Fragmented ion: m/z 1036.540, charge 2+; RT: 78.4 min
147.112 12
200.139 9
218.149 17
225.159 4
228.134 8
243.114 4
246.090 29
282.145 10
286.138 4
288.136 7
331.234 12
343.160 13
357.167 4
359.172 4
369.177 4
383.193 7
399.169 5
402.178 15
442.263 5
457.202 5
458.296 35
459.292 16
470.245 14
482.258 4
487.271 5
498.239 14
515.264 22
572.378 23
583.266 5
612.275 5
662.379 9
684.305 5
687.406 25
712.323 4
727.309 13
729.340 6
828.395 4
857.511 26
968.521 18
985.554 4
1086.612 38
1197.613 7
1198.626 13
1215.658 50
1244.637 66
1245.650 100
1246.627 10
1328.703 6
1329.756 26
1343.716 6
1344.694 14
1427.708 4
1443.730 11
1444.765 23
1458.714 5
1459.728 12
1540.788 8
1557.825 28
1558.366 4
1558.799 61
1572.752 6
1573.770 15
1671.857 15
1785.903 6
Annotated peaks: {"147.11": "y1", "218.15": "y2", "331.23": "y3", "459.29": "y4", "572.38": "y5", "687.41": "y6", "857.51": "y8", "985.55": "y9", "1086.61": "y10", "1215.66": "y11", "1557.83": "y14", "288.14": "b3", "402.18": "b4", "515.26": "b5", "200.14": "y2-H2O", "442.26": "y4-NH3", "1198.63": "y11-NH3", "1540.79": "y14-NH3", "498.24": "b5-NH3", "612.28": "b6-NH3", "727.31": "b7-NH3", "487.27": "a5", "286.14": "GID internal", "343.16": "IND internal", "359.17": "MNI internal", "457.20": "NIND internal"}
Best hit: GVMNINDLETQGIDLQIAK [confident, 99%]
Intensity explained: 41%
Backbone bonds with an ion: 13 of 18
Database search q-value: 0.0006
Source protein: Uncharacterized protein (SMACR_00711, A0A8S8ZSX0)
Protein positions: 39-57
Stretches of unproven order: G1-M3, N6-L8, G12-I13

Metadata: The material is from Sordaria macrospora. The protease used was trypsin.